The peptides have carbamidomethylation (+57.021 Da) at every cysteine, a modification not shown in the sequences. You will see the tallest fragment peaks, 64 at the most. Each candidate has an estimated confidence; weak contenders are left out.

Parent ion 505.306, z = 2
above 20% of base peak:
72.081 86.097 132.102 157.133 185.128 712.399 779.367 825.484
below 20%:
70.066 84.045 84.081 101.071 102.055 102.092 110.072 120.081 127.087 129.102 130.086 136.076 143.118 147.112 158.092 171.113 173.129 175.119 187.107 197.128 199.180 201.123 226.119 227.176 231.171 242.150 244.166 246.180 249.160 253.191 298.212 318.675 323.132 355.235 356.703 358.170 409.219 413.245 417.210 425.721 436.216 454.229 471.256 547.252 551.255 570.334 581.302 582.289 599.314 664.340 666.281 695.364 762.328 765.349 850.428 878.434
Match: AIILQID[Dehydrated]NK
Certainty: 70%
Measured neutral mass: 1008.597 Da
Ions assigned:
imm. L/I 86.097
a2 157.133
b2 185.128
y6 712.399
y7 825.484
internal II-CO 199.180
y5 599.314
b3 298.212
y5-NH3 582.289
y4 471.256
y1-H2O 129.102
internal II 227.176
y1 147.112
internal ILQ 355.235
internal LQ 242.150
imm. Q 101.071
y5-H2O 581.302
y3 358.170
imm. K-NH3 84.081
y4-NH3 454.229
y6(2+) 356.703
y1-NH3 130.086
imm. Q-NH3 84.045
y7(2+) 413.245

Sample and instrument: The sample was obtained from Arabidopsis thaliana. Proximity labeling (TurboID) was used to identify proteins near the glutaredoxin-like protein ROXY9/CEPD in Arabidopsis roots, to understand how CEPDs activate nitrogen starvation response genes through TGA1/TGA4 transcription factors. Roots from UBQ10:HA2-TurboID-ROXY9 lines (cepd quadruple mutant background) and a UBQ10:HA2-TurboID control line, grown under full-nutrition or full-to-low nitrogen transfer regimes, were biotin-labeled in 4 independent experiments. The sample: strain: Col-0; material: root; treatment: biotin 150 µM, 1 h; extract: streptavidin pull-down of biotinylated proteins. Proteins were subjected to digestion with trypsin. Acquired on Q Exactive HF. The peak lists were processed by MaxQuant, which moves fragments of known charge to their 1+ m/z.